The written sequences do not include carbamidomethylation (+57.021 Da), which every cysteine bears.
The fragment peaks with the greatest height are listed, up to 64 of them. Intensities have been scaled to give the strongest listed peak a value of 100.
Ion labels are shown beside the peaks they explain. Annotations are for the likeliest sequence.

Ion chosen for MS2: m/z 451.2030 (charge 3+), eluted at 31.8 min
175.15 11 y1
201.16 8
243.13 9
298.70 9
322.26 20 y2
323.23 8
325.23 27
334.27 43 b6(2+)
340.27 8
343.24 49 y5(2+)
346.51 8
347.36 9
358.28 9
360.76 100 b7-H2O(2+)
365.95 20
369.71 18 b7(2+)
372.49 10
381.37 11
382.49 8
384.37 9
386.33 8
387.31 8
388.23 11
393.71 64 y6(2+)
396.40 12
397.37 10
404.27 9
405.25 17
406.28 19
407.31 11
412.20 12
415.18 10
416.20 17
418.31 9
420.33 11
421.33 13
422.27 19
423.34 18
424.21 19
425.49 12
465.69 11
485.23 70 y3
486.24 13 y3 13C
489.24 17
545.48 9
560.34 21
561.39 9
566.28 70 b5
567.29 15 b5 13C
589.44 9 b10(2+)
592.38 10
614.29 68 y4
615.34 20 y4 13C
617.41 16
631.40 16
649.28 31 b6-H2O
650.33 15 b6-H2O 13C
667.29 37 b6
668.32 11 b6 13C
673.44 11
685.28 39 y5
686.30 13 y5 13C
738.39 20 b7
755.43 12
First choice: HAEDITAEYM(+15.99)R
How sure: 99%
Modified residues: oxidation on M10
Formula: C56H86N16O21S
Monoisotopic mass: 1350.5874 Da
Mass error: -0.2 ppm
Matched intensity: 58%
Cleavages seen: 6 of 10
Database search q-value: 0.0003
Source protein: Flagellar attachment zone protein 1 conserved domain-containing protein (TCDM_05004, V5AZQ0)
Species: Trypanosoma cruzi
Precursor neutral mass: 1350.587 Da

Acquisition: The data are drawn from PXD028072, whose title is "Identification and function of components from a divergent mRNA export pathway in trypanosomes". The sample was prepared from Trypanosoma cruzi Dm28c. Proteins were proteolysed with trypsin. Mass spectrometer used: LTQ Orbitrap XL ETD. The fragment scans are low resolution (about ±0.5 m/z).